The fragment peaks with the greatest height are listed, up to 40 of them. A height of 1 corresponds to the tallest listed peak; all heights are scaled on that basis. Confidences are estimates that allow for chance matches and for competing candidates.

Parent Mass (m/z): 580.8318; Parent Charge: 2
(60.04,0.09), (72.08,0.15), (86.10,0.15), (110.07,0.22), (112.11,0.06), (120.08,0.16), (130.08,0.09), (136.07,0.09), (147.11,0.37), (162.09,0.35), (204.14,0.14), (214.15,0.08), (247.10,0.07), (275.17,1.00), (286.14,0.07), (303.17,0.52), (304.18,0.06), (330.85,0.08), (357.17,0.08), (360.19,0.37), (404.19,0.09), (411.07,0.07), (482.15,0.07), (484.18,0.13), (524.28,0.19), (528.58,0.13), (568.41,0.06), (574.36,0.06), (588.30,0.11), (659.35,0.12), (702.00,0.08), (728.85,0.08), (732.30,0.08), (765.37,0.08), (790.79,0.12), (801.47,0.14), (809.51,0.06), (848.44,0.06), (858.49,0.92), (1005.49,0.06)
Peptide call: [+26.0157]-IYGLDAIIEK
Match confidence: very likely, 85%
Precursor mass error: +0.1 ppm
Explained intensity: 56%
Cleavages seen: 4 of 9
Taxon: Haloferax mediterranei
Precursor neutral mass: 1159.649 Da
Order not fixed by the main ion series: I1-Y2, L4-D5, A6-E9
Fragment assignments: Imm-L/I 86.10, a1 112.11, y1-NH3 130.08, Imm-Y 136.07, y1 147.11, a2 275.17, b2 303.17, GLDA internal 357.17, b3 360.19, b5 588.30, y7 801.47, y8 858.49

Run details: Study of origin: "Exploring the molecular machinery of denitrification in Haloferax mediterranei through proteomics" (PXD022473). Organism: Haloferax mediterranei ATCC 33500. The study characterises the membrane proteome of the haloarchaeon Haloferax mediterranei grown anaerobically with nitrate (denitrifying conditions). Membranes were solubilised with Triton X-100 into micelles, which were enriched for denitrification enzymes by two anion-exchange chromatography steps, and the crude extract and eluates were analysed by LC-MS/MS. Sample conditions: strain: R-4 (ATCC 33500); material: membrane fraction (detergent micelles); genotype: wild type; treatment: anaerobic with 50 mM nitrate (denitrifying); time: 6 days anaerobic incubation; medium: 20% salt water with 0.5% yeast extract; extract: Triton X-100 solubilised membrane proteins; method: reversed-phase peptide LC, positive ESI QTOF, Auto MS/MS. The protease used was trypsin. Ion dissociation was performed by CID.